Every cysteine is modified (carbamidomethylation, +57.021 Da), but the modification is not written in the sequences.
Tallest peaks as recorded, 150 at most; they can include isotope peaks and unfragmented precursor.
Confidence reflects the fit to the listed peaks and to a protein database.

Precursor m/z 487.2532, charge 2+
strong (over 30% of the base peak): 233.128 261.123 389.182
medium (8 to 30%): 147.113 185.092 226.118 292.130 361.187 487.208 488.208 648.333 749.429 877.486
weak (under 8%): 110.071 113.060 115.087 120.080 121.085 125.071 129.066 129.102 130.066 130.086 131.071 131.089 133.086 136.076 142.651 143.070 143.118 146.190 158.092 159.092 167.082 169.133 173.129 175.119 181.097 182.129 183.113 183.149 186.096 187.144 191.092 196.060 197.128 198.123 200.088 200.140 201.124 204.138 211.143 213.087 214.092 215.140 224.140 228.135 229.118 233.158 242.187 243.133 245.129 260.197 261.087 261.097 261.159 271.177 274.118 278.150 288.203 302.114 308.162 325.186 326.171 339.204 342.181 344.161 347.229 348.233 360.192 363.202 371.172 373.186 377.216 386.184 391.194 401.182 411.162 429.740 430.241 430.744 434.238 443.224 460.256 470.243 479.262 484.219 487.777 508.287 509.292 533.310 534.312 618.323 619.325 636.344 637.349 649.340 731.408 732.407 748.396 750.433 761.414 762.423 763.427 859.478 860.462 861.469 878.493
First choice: DPIDWSLK (confident)
Mods: none
Mass error: +0.2 ppm
Explained intensity: 17%
Bonds covered: 7 of 7
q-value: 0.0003
Specificity: one end was not made by the enzyme
Peaks accounted for: y1-H2O (129.102), y1-NH3 (130.086), y1-NH3 isotope (131.089), y1 (147.113), imm(W) (159.092), a2 (185.092), a2 isotope (186.096), b2 (213.087), b2 isotope (214.092), y2-H2O (242.187), y2 (260.197), b3-H2O (308.162), b3 (326.171), y3 (347.229), y3 isotope (348.233), y7++ (429.740), y4 (533.310), y4 isotope (534.312), y5 (648.333), y5 isotope (649.340), y6 (761.414), y6 isotope (762.423), y6 2nd isotope (763.427)

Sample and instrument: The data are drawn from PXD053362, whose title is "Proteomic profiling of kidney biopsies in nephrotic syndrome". The sample material stems from Homo sapiens. Recorded for this sample: material: laser-microdissected kidney biopsy tissue (FFPE); clinical group: idiopathic nephrotic syndrome. Proteins were proteolysed with trypsin. These are HCD spectra acquired on Orbitrap Exploris 480.